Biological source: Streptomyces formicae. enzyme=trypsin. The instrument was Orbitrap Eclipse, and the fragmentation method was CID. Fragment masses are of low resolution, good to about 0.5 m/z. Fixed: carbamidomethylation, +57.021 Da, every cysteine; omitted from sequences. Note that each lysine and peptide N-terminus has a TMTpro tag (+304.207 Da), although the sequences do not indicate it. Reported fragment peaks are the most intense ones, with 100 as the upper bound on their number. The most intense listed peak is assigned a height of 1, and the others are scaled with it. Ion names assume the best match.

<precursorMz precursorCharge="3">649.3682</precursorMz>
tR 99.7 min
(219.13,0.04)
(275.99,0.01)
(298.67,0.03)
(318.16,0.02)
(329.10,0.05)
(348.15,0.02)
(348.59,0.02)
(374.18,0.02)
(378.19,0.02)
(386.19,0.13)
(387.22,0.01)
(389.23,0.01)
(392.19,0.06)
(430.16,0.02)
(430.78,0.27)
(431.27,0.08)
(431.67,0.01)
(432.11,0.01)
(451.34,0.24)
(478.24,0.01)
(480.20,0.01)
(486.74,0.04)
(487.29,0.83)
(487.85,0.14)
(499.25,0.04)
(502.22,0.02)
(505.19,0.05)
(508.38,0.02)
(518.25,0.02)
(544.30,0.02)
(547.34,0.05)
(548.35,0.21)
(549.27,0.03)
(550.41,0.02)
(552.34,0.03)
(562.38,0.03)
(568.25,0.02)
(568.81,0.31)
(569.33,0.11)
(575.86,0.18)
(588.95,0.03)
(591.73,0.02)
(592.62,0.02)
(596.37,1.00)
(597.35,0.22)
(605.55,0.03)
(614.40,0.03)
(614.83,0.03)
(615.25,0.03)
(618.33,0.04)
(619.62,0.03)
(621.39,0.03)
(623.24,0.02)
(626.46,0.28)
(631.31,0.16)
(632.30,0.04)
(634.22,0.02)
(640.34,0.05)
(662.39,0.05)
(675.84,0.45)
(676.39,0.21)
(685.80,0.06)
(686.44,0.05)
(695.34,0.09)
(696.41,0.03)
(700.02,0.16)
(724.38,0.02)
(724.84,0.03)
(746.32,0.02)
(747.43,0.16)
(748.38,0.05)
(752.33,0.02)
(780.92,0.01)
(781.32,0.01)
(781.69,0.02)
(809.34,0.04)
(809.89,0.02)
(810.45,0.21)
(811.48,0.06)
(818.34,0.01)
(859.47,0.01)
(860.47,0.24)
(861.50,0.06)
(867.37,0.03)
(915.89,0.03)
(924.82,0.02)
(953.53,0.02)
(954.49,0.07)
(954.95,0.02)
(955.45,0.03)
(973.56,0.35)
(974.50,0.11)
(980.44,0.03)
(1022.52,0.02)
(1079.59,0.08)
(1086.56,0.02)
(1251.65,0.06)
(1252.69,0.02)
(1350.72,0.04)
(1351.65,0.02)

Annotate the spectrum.
- 329.10: y3 +PGR
- 386.19: y4 +G
- 499.25: y5 +L
- 596.37: y6 +P
- 298.67: y6²⁺
- 695.34: y7 +V
- 810.45: y8 +D
- 1086.56: y10 +LY
- 618.33: b3 +EAL
- 747.43: b4 +E
- 860.47: b5 +L
- 430.78: b5²⁺
- 568.81: b7²⁺ +LY
- 1251.65: b8 +D
- 626.46: b8²⁺
- 1350.72: b9 +V
- 675.84: b9²⁺
- 487.29: y9²⁺ or b2-H2O
- 973.56: b6 or y9
- 387.22: y4 M+1
- 597.35: y6 M+1
- 696.41: y7 M+1
- 748.38: b4 M+1
- 811.48: y8 M+1
- 861.50: b5 M+1
- 1252.69: b8 M+1
- 1351.65: b9 M+1

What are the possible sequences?
EALELLYDVPLGPGR
Confidence in the match: near certain, 99%
Could also be: none close

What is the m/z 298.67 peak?
m/z 298.67, ion y6²⁺, the last 6 residues (PLGPGR), charge 2+.